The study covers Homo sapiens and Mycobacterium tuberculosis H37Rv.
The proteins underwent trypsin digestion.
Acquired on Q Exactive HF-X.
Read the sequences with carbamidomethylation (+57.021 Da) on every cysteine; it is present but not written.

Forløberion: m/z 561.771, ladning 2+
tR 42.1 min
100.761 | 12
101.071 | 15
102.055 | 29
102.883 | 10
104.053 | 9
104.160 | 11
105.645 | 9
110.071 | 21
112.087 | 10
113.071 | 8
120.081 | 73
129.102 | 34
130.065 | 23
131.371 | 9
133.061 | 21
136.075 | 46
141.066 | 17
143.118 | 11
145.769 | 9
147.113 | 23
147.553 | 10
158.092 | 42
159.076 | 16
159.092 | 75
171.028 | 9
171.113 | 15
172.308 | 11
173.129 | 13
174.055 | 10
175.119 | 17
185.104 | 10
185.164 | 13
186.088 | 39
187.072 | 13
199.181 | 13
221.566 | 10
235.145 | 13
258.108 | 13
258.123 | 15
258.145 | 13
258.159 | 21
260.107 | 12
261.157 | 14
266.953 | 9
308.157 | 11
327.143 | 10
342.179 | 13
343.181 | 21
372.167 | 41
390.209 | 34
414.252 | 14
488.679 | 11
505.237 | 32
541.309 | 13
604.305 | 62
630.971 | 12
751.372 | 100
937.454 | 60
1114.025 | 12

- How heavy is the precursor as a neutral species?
  The m/z less the proton mass (1.00728), all multiplied by 2, is 1121.527 Da.

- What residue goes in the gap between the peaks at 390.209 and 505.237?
  The residue mass of aspartate (D) is 115.027, which matches the gap of 115.028.

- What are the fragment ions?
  {"immonium R-NH3": 112.09, "immonium F": 120.08, "int. AS-H2O": 141.07, "a2+": 158.09, "int. AS": 159.08, "immonium W": 159.09, "y1+": 175.12, "b2+": 186.09, "int. DA": 187.07, "int. AW": 258.12, "b3+": 372.17, "y4+": 390.21, "y5+": 505.24, "y6+": 604.31, "y7+": 751.37, "y8+": 937.45}

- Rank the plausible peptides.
  NAWFVDASGR
Estimated probability: 0.99
Next best: n/a